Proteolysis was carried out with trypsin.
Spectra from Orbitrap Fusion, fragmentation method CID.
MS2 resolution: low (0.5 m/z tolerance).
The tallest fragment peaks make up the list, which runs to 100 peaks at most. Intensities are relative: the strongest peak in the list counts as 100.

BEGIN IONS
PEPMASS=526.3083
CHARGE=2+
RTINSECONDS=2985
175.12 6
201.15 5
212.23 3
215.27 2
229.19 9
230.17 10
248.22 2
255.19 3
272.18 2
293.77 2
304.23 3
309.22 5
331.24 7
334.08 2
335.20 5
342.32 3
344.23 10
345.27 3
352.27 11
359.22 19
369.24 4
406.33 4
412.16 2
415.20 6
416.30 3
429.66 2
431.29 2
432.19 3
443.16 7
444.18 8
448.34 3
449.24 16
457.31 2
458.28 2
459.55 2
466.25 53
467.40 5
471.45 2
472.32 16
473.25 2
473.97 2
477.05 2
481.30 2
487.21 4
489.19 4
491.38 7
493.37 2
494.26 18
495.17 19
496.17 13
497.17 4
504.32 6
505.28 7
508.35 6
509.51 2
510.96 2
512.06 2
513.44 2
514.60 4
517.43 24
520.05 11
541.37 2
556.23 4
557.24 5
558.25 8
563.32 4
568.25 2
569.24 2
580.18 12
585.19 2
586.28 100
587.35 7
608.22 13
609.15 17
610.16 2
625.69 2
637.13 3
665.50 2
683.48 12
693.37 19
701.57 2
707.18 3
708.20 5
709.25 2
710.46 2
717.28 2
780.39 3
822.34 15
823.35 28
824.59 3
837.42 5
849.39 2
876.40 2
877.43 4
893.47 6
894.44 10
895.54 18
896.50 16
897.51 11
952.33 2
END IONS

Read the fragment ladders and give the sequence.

The precursor ion at m/z 526.3083 carries charge 2+, so its neutral mass is 1050.602 Da.

y ions: C-terminus first, starting mass water plus a proton (19.018):
y1 175.12: +156.10 = R
y2 272.18: +97.06 = P
y3 369.24: +97.06 = P
y4 466.25: +97.01 = P
y5 580.18: +113.93 = N
y6 693.37: +113.19 = L/I
The gap from the last y ion to the whole peptide (MH+) is 358.24, which corresponds to E with the terminal +229.16

b ions read from the N-terminal end; the starting point is a proton (1.007):
b1 359.22: +358.21 = E with the terminal +229.16
b2 472.32: +113.10 = L/I
b3 586.28: +113.96 = N
b4 683.48: +97.20 = P
b5 780.39: +96.91 = P
b6 877.43: +97.04 = P
Remainder from the last b ion to MH+ minus water: 156.17 = R

The peptide that matches is [+229.1629]-ELNPPPR, with a calculated mass of 1050.602 Da. Caveat: nothing in these steps tells L from I.

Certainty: 0.99
Peak assignments: 175.12 y1 | 272.18 y2 | 369.24 y3 | 466.25 y4 | 580.18 y5 | 693.37 y6 | 359.22 b1 | 472.32 b2 | 586.28 b3 | 683.48 b4 | 780.39 b5 | 877.43 b6 | 255.19 y2-17 | 352.27 y3-17 | 449.24 y4-17 | 563.32 y5-17 | 568.25 b3-18 | 569.24 b3-17 | 331.24 a1 | 444.18 a2 | 558.25 a3 | 517.43 precursor-18^2 | 467.40 y4 iso1 | 473.25 b2 iso1 | 587.35 b3 iso1